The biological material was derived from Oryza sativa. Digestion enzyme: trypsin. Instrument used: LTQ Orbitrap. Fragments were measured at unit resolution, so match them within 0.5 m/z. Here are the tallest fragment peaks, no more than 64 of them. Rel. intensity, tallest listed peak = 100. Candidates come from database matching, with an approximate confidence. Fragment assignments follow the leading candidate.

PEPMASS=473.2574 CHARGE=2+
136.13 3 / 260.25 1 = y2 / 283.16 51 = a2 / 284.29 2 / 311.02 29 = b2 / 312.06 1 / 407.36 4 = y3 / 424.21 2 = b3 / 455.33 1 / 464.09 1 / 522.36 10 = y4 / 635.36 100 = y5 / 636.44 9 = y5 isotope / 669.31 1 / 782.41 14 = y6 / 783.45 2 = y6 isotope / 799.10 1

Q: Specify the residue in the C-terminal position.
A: Lysine (K).

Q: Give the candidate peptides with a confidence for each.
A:
* YFLDFLK, probability 99%